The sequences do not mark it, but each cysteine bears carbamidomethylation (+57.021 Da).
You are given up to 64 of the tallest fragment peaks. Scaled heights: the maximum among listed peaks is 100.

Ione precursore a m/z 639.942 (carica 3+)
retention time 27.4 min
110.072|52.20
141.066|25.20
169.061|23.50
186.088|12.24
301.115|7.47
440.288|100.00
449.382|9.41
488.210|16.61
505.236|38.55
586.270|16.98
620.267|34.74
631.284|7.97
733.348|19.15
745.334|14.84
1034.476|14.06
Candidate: ANDETSEHSDVIDSREN
Estimated probability: 0.90
Competing matches: none close
Mods: none; Chemical formula: C74H116N24O36; Share of listed intensity explained: 60%; Cleavages seen: 7 of 16; From protein: Secreted phosphoprotein 1 (SPP1, F7AYC1); Location: 249-265; Measured neutral mass: 1916.804 Da
Annotated peaks: 110.072 = imm H; 169.061 = b2-NH3; 186.088 = b2; 301.115 = b3; 488.210 = y4-NH3; 505.236 = y4; 586.270 = y10^2; 620.267 = y5; 733.348 = y6; 1034.476 = y9

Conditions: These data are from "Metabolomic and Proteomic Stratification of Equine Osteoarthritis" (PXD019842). Biological source: Equus caballus. The sample: material: synovial fluid; extract: ProteoMiner depleted. The digest was prepared with trypsin. Measurements were performed with Q Exactive as the instrument.